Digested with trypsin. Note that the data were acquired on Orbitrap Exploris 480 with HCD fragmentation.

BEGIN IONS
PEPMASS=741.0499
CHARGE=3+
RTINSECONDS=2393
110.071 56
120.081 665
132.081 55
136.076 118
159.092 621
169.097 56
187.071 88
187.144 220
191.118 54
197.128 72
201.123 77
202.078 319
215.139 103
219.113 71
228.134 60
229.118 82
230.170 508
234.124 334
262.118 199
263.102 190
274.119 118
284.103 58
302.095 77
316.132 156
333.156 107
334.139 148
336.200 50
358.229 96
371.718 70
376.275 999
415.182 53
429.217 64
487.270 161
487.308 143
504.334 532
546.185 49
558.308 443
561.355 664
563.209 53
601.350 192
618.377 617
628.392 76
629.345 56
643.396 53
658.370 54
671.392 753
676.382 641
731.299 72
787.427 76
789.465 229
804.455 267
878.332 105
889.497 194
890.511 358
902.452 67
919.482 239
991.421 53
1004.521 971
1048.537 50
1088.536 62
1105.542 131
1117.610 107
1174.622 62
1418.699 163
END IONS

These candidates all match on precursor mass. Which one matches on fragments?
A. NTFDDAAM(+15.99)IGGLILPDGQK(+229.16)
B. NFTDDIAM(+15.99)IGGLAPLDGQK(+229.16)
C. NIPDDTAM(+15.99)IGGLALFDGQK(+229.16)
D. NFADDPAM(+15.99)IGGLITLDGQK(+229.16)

Final answer: D, NFADDPAM(+15.99)IGGLITLDGQK(+229.16).

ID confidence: near certain, 98%
Labelled peaks: 120.081 imm F, 228.134 int(IGG), 230.170 intact tag, 234.124 a2, 262.118 b2, 302.095 int(ADD), 316.132 b3-NH3, 333.156 b3, 334.139 int(FAD), 376.275 y1, 429.217 int(PAM(+15.99)I), 487.308 y2-NH3, 504.334 y2, 546.185 b5-NH3, 561.355 y3, 563.209 b5, 658.370 y4-H2O, 676.382 y4, 731.299 b7, 789.465 y5, 878.332 b8, 890.511 y6, 991.421 b9